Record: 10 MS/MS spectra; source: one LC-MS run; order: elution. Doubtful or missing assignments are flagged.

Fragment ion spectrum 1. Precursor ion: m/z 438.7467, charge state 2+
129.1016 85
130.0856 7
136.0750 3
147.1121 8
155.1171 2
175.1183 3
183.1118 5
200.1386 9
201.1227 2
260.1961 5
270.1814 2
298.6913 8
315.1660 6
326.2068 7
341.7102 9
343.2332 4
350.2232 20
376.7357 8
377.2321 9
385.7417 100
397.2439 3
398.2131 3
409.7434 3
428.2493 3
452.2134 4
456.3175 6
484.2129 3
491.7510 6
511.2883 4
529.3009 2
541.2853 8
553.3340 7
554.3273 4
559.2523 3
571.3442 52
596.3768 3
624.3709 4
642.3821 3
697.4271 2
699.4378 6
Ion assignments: none made
Best hit: unidentified
Neutral mass: 875.479 Da

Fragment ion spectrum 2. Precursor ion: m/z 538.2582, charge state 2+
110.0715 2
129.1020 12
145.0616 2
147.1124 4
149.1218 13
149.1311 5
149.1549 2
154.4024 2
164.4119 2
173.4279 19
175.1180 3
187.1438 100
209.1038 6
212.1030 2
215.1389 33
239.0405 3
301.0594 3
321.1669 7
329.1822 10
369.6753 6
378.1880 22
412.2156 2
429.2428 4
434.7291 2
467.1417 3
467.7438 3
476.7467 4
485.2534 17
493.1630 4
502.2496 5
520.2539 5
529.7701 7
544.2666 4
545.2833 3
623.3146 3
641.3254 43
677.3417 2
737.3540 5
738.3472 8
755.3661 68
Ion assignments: none made
Best hit: not identified
Neutral mass: 1074.502 Da

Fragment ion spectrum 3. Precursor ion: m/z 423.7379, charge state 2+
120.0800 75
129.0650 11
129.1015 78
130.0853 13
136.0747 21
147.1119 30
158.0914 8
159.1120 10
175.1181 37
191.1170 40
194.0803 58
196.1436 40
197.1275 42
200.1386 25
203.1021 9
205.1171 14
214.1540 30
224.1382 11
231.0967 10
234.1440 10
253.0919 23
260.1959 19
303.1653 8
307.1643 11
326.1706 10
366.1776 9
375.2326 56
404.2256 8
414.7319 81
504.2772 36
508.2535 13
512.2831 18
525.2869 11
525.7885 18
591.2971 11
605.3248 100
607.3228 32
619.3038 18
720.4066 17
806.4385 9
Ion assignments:
y_1 +R: 175.1181
y_3 +SI: 375.2326
y_4 +E: 504.2772
y_5 +T: 605.3248
y_5^2: 303.1653
y_1-NH3: 158.0914
b_2-H2O: 224.1382
b_3-NH3: 326.1706
a_2: 214.1540
precursor-H2O^2: 414.7319
Best hit: QITESIR (prob. 80%)
Neutral mass: 845.461 Da

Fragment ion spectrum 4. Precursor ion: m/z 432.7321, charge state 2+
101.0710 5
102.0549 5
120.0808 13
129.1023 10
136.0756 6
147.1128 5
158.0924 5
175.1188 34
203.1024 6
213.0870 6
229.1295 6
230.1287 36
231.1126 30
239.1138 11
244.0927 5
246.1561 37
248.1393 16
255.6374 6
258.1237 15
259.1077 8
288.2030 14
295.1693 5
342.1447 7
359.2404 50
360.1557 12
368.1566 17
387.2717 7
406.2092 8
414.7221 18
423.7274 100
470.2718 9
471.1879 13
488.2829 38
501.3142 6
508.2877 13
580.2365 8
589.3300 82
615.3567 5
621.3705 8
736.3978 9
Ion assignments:
y_1 +R: 175.1188
y_2 +A: 246.1561
y_3 +I: 359.2404
y_4 +E: 488.2829
y_5 +T: 589.3300
y_5^2: 295.1693
y_6 +F: 736.3978
y_1-NH3: 158.0924
y_2-NH3: 229.1295
y_4-H2O: 470.2718
b_2-H2O: 258.1237
b_2-NH3: 259.1077
b_3-NH3: 360.1557
a_1: 101.0710
a_2: 248.1393
precursor-H2O^2: 423.7274
imm E: 102.0549
imm F: 120.0808
Best hit: QFTEIAR (prob. 98%)
Chemical formula: C38H61N11O12
Bonds covered: 6 of 6
Neutral mass: 863.450 Da

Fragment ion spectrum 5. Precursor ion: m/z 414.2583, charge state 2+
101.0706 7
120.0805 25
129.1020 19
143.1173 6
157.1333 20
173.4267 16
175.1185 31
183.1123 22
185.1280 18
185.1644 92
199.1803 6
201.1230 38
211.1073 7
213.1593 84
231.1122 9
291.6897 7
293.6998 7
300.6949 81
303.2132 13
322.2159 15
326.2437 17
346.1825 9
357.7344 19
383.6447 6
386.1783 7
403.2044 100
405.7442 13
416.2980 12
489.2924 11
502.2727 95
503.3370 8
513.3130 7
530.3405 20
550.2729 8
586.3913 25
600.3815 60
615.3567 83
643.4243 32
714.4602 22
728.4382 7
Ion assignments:
y_1 +R: 175.1185
y_4 +GGG: 346.1825
y_5 +G: 403.2044
y_6 +V: 502.2727
y_7 +I: 615.3567
y_8 +L: 728.4382
b_2 +VL: 213.1593
b_3 +I: 326.2437
y_5-NH3: 386.1783
a_2: 185.1644
precursor-NH3^2: 405.7442
Best hit: VLIVGGGGR (prob. 95%)
Chemical formula: C36H66N12O10
Bonds covered: 6 of 8
Neutral mass: 826.502 Da

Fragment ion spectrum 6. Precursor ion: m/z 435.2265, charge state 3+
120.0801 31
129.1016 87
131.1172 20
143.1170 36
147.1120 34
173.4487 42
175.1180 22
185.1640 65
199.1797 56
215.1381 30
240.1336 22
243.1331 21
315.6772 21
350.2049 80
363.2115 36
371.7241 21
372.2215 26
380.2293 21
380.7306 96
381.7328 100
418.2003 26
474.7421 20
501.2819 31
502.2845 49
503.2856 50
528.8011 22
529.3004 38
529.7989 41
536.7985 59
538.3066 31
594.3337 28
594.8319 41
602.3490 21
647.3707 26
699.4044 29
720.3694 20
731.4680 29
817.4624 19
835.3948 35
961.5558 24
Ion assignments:
y_1 +K: 147.1120
y_6: 720.3694
y_7 +D: 835.3948
y_7^2: 418.2003
y_8^2 +L: 474.7421
y_1-H2O: 129.1016
Best hit: NQLLDSYHVSK (prob. 80%)
Neutral mass: 1302.658 Da

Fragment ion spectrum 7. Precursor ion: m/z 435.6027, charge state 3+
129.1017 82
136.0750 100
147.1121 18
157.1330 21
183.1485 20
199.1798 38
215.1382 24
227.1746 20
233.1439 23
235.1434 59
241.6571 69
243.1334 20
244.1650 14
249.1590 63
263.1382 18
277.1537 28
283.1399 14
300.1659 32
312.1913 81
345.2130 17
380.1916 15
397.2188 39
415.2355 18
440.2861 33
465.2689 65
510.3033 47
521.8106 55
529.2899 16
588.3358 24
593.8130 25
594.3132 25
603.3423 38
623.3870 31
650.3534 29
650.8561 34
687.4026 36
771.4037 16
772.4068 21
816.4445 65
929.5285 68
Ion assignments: none made
Best hit: not identified
Neutral mass: 1303.786 Da

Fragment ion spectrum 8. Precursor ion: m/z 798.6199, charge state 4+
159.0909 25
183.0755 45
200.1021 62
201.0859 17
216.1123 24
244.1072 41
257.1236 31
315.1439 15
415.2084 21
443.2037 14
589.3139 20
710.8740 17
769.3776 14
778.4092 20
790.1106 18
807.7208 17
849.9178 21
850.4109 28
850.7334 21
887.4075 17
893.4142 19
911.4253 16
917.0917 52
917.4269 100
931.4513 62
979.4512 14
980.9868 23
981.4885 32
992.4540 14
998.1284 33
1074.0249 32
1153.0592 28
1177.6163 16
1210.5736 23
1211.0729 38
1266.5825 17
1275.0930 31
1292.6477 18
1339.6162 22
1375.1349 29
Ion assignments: none made
Best hit: unidentified
Neutral mass: 3190.450 Da

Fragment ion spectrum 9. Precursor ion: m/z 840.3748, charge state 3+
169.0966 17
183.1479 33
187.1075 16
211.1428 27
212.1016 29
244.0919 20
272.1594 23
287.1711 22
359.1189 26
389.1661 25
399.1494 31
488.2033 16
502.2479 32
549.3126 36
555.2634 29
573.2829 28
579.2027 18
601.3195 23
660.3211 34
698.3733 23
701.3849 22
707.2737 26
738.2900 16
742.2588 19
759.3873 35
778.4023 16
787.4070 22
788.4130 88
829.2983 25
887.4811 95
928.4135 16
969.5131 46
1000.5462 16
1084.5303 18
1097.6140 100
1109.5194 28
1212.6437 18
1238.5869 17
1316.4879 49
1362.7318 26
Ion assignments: none made
Best hit: no reliable match
Neutral mass: 2518.103 Da

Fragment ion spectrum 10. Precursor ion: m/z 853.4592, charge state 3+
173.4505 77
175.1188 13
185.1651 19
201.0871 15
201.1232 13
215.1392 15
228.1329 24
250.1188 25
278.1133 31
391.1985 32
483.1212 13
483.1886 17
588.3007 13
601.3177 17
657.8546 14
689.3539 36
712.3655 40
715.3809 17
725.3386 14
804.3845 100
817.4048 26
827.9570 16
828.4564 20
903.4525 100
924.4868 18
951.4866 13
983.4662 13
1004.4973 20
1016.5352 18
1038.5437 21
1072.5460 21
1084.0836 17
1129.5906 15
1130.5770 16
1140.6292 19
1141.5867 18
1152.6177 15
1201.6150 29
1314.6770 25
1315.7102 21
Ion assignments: none made
Best hit: not identified
Neutral mass: 2557.356 Da
Part of the spectrum fits: NYLITERPDVILNIVDGTNLER (3+), giving y_1 175.1188, b_2 278.1133, b_3 391.1985, y_6 689.3539, y_7 804.3845, y_8 903.4525, y_9 1016.5352, y_10 1130.5770, b_10 1201.6150

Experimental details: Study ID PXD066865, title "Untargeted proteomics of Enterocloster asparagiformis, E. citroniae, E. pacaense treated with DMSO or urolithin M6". Sample conditions: material: cell lysate; treatment: vehicle (DMSO); time: 4 h. For digestion, trypsin was used. Note that the instrument was Orbitrap Fusion.